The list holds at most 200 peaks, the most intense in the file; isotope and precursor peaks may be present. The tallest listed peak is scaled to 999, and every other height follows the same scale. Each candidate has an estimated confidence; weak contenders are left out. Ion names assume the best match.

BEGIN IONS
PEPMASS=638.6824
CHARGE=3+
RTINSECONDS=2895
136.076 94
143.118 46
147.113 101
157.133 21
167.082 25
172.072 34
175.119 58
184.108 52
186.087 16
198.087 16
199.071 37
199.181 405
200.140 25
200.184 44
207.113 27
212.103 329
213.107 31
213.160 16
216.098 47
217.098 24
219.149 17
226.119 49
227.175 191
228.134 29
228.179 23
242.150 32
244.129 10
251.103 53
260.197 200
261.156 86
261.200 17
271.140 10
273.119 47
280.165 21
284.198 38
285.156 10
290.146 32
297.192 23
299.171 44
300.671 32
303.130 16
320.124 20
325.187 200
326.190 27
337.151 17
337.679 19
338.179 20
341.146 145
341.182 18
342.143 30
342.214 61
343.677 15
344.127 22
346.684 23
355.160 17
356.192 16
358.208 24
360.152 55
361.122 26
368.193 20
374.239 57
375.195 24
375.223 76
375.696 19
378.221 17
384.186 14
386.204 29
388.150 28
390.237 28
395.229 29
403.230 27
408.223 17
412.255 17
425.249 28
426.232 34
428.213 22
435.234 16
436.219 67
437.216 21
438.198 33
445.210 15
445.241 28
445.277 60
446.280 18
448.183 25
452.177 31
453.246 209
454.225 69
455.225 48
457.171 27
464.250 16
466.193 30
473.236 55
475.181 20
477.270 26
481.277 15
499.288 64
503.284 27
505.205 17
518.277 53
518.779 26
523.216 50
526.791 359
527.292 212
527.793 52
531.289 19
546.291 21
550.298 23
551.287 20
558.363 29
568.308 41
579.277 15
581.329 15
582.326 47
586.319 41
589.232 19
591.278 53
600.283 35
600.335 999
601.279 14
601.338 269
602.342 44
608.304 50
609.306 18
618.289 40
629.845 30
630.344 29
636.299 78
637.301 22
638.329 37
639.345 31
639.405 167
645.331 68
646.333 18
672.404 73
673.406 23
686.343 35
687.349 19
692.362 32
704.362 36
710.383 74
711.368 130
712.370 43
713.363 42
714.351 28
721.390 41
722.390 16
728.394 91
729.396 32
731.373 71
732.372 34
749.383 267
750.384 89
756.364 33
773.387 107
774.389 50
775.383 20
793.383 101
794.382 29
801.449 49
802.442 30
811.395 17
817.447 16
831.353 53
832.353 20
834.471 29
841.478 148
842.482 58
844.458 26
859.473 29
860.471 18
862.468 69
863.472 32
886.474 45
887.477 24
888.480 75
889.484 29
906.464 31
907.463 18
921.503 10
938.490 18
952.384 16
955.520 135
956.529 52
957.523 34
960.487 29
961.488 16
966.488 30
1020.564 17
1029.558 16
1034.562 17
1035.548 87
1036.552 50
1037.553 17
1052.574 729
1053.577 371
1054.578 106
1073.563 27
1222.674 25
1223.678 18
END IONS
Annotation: 147.113 = y1 +K | 260.197 = y2 +L | 375.223 = y3 +D | 503.284 = y4 +Q | 600.335 = y5 +P | 300.671 = y5++ | 728.394 = y6 +Q | 841.478 = y7 +L | 955.520 = y8 +N | 1052.574 = y9 +P | 526.791 = y9++ | 1222.674 = y11 +GI | 227.175 = b2 +LI | 390.237 = b3 +Y | 477.270 = b4 +S | 692.362 = b6 +SQ | 749.383 = b7 +G | 862.468 = b8 +I | 1073.563 = b10 +PN | 582.326 = y5-H2O | 710.383 = y6-H2O | 711.368 = y6-NH3 | 938.490 = y8-NH3 | 1034.562 = y9-H2O | 1035.548 = y9-NH3 | 518.277 = y9-NH3++ | 546.291 = b5-H2O | 731.373 = b7-H2O | 844.458 = b8-H2O | 199.181 = a2 | 721.390 = a7 | 834.471 = a8 | 957.523 = prec++ | 184.108 = internal-PN-CO | 186.087 = internal-QG | 198.087 = internal-SQ-H2O | 200.140 = internal-NL-CO | 212.103 = internal-PN | 216.098 = internal-SQ | 226.119 = internal-QP | 228.134 = internal-NL | 242.150 = internal-LQ | 251.103 = internal-YS | 273.119 = internal-SQG | 299.171 = internal-QGI | 303.130 = internal-SSQ | 325.187 = internal-IPN | 341.146 = internal-PQD | 356.192 = internal-NLQ | 360.152 = internal-SSQG | 386.204 = internal-SQGI | 453.246 = internal-PNLQ | 466.193 = internal-YSSQ | 550.298 = internal-PNLQP | 136.076 = immonium Y | 200.184 = a2 iso1 | 213.107 = internal-PN iso1 | 228.179 = b2 iso1 | 261.200 = y2 iso1 | 326.190 = internal-IPN iso1 | 518.779 = y9-NH3++ iso1 | 527.292 = y9++ iso1 | 527.793 = y9++ iso2 | 601.338 = y5 iso1 | 602.342 = y5 iso2 | 712.370 = y6-NH3 iso1 | 722.390 = a7 iso1 | 729.396 = y6 iso1 | 732.372 = b7-H2O iso1 | 750.384 = b7 iso1 | 842.482 = y7 iso1 | 863.472 = b8 iso1 | 956.529 = y8 iso1 | 1036.552 = y9-NH3 iso1 | 1037.553 = y9-NH3 iso2 | 1053.577 = y9 iso1 | 1054.578 = y9 iso2 | 1223.678 = y11 iso1
Putative peptide: LIYSSQGIPNLQPQDLK
ID confidence: firm
Mods: none | Theoretical neutral mass: 1913.0258 Da | Precursor error: -0.2 ppm | Intensity explained: 66% | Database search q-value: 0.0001 | Protein match: Activator of photopigment and puc expression (slr1694, P74295) | Location: 6-22 | Protein's organism: Synechocystis sp. | Residues whose order the peaks leave open: S5-Q6

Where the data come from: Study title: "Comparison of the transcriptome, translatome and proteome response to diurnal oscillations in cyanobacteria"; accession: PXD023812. Derived from Synechocystis sp. PCC 6803 substr. GT-I. Recorded for this sample: strain: PCC 6803 substrain GT-I; material: cells; medium: BG-11; setting: turbidostat photobioreactor, artificial day-night light regime, 7% CO2. Peptides were produced with trypsin as the protease. Instrument: Q Exactive HF (fragmentation by HCD).